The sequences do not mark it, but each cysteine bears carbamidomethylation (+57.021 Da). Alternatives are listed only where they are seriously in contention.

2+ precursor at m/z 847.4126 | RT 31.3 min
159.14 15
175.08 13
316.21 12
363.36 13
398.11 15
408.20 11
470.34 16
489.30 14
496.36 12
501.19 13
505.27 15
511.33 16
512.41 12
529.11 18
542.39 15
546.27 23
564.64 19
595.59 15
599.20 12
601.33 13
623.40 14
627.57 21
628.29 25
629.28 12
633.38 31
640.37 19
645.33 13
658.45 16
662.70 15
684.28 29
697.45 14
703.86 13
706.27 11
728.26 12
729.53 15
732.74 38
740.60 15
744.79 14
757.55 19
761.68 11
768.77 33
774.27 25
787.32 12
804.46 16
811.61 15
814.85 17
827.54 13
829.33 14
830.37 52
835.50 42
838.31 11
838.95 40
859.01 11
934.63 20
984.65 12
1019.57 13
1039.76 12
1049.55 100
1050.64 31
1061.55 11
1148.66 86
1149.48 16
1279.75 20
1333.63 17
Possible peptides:
1. TGAANMVDVSDKAATSR, near certain
Monoisotopic mass: 1692.8101 Da | Error: +0.3 ppm | Backbone bonds with an ion: 12 of 16 | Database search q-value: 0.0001 | Source protein: Cyclic pyranopterin monophosphate synthase (moaC, A0A1P8QMQ8) | Position in protein: 12-28 | Species: Methylorubrum extorquens
Ions assigned:
b2+: 159.14
y1+: 175.08
y3+: 363.36
y5+: 505.27
b6+: 546.27
b7-NH3+: 628.29
b7-NH3+ isotope: 629.28
y6+: 633.38
y12++: 640.37
b7+: 645.33
y13++: 697.45
y14++: 732.74
y15++: 768.77
y8+: 835.50
y9+: 934.63
y10+: 1049.55
y10+ isotope: 1050.64
b11+: 1061.55
y11+: 1148.66
y11+ isotope: 1149.48
y12+: 1279.75

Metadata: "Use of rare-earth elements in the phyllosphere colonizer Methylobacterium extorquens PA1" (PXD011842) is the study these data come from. The biological material was derived from Methylorubrum extorquens PA1. The sample: strain: PA1; material: bacterial cells. enzyme=trypsin. Acquisition: HCD on Orbitrap Fusion. Low-resolution MS/MS; allow 0.5 m/z on fragment masses.